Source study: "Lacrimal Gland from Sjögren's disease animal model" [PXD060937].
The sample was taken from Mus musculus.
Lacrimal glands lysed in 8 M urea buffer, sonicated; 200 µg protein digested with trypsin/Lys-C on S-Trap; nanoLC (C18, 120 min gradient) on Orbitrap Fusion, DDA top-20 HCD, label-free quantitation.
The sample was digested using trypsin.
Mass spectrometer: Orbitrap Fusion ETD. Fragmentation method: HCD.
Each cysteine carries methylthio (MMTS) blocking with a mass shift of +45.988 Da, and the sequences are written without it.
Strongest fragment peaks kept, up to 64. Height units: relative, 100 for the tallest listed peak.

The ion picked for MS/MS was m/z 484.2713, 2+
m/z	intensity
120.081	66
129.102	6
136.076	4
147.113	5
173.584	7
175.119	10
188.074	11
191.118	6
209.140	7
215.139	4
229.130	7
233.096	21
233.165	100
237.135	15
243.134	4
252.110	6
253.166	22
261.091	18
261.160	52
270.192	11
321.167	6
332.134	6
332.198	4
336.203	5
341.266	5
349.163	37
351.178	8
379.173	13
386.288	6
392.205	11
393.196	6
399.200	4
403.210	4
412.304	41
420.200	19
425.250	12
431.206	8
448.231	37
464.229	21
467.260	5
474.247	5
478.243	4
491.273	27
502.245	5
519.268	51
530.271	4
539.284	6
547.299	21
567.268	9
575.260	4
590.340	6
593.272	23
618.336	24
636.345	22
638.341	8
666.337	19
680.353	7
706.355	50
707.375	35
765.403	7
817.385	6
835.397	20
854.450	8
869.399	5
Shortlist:
  IFAPNHVVA - near certain, 99%
Mods: none
Calculated monoisotopic mass: 966.5287 Da
Protein: Large ribosomal subunit protein eL20 (Rpl18a, P62717)
Species: Mus musculus
Cleavage: one end was not made by the enzyme
Peak annotations:
425.250	y4
539.284	y5
636.345	y6
707.375	y7
854.450	y8
261.160	b2
332.198	b3
680.353	b6
233.165	a2
336.203	internal HVV
349.163	internal PNH
351.178	internal NHV
420.200	internal APNH
448.231	internal PNHV
547.299	internal PNHVV
120.081	immonium F